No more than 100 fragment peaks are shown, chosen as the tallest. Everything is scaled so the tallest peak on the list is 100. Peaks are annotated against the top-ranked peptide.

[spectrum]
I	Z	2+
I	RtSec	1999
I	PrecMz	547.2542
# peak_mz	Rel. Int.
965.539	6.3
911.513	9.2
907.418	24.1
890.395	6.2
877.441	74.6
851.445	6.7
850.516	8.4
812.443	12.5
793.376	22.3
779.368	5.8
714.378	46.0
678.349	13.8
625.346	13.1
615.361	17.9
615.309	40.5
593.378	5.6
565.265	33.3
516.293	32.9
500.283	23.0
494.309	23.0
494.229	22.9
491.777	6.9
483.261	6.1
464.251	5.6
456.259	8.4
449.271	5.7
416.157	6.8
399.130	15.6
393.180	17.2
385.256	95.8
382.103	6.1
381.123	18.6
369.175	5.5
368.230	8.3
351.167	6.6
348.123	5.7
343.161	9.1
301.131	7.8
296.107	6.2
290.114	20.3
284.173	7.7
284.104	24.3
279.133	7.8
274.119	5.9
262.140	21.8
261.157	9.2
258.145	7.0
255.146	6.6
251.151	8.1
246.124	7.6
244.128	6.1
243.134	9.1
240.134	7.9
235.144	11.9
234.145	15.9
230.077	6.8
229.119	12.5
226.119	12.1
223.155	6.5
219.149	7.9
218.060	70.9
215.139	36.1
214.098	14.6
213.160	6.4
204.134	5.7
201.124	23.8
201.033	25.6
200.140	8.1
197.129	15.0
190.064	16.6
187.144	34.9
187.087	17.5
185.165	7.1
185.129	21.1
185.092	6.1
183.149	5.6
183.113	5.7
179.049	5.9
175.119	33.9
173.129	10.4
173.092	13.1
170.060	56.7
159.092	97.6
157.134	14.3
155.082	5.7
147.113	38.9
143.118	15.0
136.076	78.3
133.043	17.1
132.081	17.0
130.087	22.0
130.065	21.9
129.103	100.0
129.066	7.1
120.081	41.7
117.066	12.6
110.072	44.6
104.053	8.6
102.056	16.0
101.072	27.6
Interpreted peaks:
imm(M)	104.053
y1-H2O	129.103
y1-NH3	130.087
y1	147.113
imm(W)	159.092
y2-H2O	244.128
y2	262.140
b2-NH3	284.104
b2	301.131
internal-NDI	343.161
internal-TMD	348.123
y3	393.180
b3-NH3	399.130
b3	416.157
y4	494.229
y5	565.265
y6	678.349
y7	793.376
y8-NH3	890.395
y8	907.418
Proposed peptide: WNDIATMDK [0.99]
Modifications: none | Chemical formula: C47H72N12O16S | Calculated mass: 1092.4910 Da | Precursor mass error: +2.6 ppm | Intensity explained: 26% | Cleavages seen: 8 of 8 | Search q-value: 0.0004

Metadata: Sample species: Actinia fragacea. The sample: extract: SDT buffer protein extract, trypsin digest. The peptides result from digestion with trypsin. The peptide ions were fragmented by HCD; the mass spectrometer was Q Exactive HF.